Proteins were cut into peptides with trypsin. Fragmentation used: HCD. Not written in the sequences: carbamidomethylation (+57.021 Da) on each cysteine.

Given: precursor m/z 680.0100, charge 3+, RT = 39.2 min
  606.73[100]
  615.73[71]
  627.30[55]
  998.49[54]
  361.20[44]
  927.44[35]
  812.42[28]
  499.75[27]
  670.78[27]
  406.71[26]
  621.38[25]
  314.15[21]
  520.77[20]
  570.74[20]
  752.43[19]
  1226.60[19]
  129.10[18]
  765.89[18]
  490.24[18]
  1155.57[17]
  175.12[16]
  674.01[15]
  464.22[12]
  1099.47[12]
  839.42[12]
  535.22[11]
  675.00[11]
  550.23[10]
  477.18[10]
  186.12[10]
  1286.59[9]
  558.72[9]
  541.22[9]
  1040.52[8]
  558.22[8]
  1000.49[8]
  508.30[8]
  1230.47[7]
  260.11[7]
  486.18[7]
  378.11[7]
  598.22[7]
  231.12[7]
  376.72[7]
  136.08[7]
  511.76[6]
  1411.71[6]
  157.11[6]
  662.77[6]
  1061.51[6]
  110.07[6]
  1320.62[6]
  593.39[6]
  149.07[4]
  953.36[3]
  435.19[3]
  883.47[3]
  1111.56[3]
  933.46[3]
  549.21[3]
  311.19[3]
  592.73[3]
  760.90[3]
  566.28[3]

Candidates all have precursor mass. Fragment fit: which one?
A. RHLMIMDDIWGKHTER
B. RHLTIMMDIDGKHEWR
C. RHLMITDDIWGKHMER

Candidate B. Per candidate, the matched b and y ions number 1 for A, 25 for B and 4 for C.

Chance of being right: 99%
Matched peaks: y4+ = 627.30, b8+ = 998.49, y2+ = 361.20, y7+ = 927.44, y6+ = 812.42, b8++ = 499.75, y6++ = 406.71, b5+ = 621.38, y4++ = 314.15, y8++ = 520.77, b6+ = 752.43, b10+ = 1226.60, b13-H2O++ = 765.89, y3+ = 490.24, y9+ = 1155.57, y1+ = 175.12, precursor-H2O+++ = 674.01, y7++ = 464.22, b14++ = 839.42, internal-GK = 186.12, y10+ = 1286.59, y8+ = 1040.52, b4+ = 508.30, internal-MMD = 378.11, b6++ = 376.72, y8-H2O++ = 511.76, b12+ = 1411.71, y1-H2O+ = 157.11, imm(H) = 110.07, a5+ = 593.39, b7+ = 883.47, b9+ = 1111.56, b5++ = 311.19